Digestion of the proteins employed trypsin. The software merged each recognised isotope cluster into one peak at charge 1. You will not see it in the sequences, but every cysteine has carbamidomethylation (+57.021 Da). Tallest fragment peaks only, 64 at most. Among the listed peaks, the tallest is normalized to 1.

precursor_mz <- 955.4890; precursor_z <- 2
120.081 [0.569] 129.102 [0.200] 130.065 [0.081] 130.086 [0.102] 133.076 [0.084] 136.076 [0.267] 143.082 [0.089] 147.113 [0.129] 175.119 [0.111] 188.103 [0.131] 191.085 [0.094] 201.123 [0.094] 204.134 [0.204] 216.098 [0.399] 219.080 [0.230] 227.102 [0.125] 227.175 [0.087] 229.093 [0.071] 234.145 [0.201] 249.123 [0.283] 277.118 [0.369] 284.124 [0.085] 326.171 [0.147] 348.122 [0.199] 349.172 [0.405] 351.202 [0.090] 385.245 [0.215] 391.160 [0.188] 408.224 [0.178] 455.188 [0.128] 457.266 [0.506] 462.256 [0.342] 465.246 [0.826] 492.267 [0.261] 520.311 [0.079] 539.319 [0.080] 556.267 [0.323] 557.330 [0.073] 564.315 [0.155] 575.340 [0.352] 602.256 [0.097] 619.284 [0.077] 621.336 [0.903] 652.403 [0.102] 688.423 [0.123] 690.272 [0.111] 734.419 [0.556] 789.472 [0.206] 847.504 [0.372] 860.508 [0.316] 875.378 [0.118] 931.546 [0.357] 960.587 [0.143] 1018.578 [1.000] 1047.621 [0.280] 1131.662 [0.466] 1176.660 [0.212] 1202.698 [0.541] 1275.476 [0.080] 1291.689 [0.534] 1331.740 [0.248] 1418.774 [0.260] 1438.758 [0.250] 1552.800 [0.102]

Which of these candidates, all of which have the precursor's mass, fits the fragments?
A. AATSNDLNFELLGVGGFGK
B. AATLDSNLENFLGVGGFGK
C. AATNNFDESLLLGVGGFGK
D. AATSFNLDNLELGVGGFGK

AATNNFDESLLLGVGGFGK, labeled C. b and y ions matched: 10 for A, 10 for B, 17 for C and 9 for D.

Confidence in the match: secure
Fragment matches:
621.336  y7
465.246  y5
120.081  imm(F)
734.419  y8
1291.689  y13
847.504  y9
1047.621  y11
1438.758  y14
1176.660  y12
204.134  y2
129.102  y1-H2O
408.224  y4
564.315  y6
960.587  y10
147.113  y1
455.188  b5-NH3
1552.800  y15
130.086  y1-NH3
602.256  b6-NH3
351.202  y3
143.082  b2
619.284  b6
Another precursor seems to contribute: FENTSEALSAATLLIDSK (2+), giving y2 234.145, b2 277.118, y3 349.172, b3 391.160, y4 462.256, y5 575.340, y6 688.423, y7 789.472, y8 860.508, y9 931.546, y10 1018.578, y11 1131.662, y12 1202.698, y13 1331.740, y14 1418.774